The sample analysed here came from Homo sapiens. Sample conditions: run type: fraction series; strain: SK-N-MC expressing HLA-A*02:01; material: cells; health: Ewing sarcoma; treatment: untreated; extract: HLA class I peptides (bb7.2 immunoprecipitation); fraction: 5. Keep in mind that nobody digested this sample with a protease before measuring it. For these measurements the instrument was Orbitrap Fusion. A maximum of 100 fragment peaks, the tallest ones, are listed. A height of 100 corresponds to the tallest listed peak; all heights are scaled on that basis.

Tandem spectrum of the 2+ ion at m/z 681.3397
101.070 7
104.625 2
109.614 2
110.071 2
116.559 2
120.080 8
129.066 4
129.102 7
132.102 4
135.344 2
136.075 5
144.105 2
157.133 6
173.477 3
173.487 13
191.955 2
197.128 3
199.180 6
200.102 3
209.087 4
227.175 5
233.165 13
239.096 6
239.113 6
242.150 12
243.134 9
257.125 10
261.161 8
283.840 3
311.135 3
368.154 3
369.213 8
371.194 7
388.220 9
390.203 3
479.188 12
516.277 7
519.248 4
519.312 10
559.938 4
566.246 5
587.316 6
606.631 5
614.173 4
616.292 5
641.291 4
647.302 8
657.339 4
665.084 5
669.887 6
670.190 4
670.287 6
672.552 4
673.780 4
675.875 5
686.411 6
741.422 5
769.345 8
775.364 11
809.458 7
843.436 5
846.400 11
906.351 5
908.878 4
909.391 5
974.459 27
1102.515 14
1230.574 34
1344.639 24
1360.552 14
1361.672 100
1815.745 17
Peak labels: 132.10 = y1 | 388.22 = y3 | 516.28 = y4 | 587.32 = y5 | 843.44 = y7 | 261.16 = b2 | 390.20 = b3 | 519.25 = b4 | 647.30 = b5 | 775.36 = b6 | 846.40 = b7 | 974.46 = b8 | 1102.52 = b9 | 1230.57 = b10 | 242.15 = y2-18 | 243.13 = y2-17 | 371.19 = y3-17 | 233.17 = a2 | 1361.67 = prec | 101.07 = imm Q | 120.08 = imm F
Top hit: FIEEQQAQQQL, 99%
PTMs: none
Theoretical neutral mass: 1360.6623 Da
Precursor mass error: +1.9 ppm
Share of listed intensity explained: 51%
Cleavages seen: 9 of 10
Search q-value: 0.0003
Species: Homo sapiens
Order taken from the database: F1-I2